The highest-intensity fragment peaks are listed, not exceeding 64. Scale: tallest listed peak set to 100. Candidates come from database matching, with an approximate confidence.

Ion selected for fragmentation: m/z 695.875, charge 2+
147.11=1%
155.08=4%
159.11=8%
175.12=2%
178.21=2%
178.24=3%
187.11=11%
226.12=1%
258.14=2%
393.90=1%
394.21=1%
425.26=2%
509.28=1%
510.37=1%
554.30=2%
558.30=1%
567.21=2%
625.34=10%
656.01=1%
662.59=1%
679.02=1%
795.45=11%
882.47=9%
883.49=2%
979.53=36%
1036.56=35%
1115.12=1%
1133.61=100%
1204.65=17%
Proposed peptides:
  SVAPGPSGLAEHLR (99%)
Modified residues: none; Molecular formula: C60H99N19O19; Calculated mass: 1389.7365 Da; Share of listed intensity explained: 94%; Bond coverage: 10 of 13; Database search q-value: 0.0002; Precursor neutral mass: 1389.735 Da; Residues whose order the peaks leave open: S1-V2, G8-L9, H12-L13
Assignments: internal-PG (155.08); a2 (159.11); y1 (175.12); b2 (187.11); internal-APG (226.12); b3 (258.14); b5-H2O (394.21); y3 (425.26); b6 (509.28); y4 (554.30); y11-H2O 2+ (558.30); y5 (625.34); y7 (795.45); y8 (882.47); y9 (979.53); y10 (1036.56); y11 (1133.61); y12 (1204.65)

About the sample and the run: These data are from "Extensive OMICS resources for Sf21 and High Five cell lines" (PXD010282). Species in the dataset: Spodoptera frugiperda and Trichoplusia ni. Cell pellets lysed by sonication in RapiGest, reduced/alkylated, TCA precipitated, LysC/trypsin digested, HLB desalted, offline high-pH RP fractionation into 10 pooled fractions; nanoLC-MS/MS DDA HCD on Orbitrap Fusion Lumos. Experimental condition: strain: High Five; material: cells; extract: tryptic peptides, high pH reversed-phase prefractionated; method: MaxQuant Andromeda peak list, HCD FTMS. The sample was digested using trypsin. Processing: isotope clusters collapsed and converted to charge 1; other peaks left as measured.